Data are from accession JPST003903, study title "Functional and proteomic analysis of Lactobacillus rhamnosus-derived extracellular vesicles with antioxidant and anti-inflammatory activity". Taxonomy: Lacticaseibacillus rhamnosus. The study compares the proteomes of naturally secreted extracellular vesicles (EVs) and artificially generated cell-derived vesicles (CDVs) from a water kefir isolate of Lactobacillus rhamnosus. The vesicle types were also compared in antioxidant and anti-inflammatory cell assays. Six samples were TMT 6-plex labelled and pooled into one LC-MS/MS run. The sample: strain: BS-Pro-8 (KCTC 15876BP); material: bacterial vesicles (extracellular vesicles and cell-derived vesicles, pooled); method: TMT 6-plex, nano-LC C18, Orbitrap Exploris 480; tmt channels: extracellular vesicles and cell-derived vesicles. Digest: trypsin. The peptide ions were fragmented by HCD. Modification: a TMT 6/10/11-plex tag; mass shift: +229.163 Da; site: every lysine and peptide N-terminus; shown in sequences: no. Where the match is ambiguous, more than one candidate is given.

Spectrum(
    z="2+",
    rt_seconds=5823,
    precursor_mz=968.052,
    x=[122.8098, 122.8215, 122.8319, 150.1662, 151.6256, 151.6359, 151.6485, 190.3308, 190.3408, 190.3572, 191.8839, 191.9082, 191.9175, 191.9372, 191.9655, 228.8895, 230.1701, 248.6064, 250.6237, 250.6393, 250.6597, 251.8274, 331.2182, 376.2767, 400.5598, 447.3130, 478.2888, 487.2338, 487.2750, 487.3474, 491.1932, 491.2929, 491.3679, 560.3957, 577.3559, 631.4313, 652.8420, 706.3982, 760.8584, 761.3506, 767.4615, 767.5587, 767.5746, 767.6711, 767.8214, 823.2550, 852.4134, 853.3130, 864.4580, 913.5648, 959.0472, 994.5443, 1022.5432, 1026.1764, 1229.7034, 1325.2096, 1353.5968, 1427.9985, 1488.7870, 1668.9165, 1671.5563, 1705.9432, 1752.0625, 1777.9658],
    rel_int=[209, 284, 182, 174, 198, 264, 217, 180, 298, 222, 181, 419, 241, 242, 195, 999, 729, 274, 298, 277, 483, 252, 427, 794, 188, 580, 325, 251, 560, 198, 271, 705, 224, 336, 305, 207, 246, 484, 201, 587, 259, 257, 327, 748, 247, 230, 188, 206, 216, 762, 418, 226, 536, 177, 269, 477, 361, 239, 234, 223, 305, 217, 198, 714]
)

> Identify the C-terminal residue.
K = lysine.

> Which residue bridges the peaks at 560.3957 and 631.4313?
The residue matching the gap of 71.0356 is alanine (A), residue mass 71.0371.

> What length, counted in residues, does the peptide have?
It contains 15 residues.

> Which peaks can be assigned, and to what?
230.1701 -> intact tag | 331.2182 -> b1 | 376.2767 -> y1 | 447.3130 -> y2 | 478.2888 -> b2 | 560.3957 -> y3 | 577.3559 -> b3 | 631.4313 -> y4 | 706.3982 -> b4 | 864.4580 -> b6 | 913.5648 -> y7 | 959.0472 -> parent-H2O++ | 994.5443 -> a8 | 1022.5432 -> b8 | 1229.7034 -> y11 | 1488.7870 -> b13

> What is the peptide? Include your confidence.
  TFVEGTGTPNAALAK	very high

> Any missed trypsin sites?
The peptide contains none.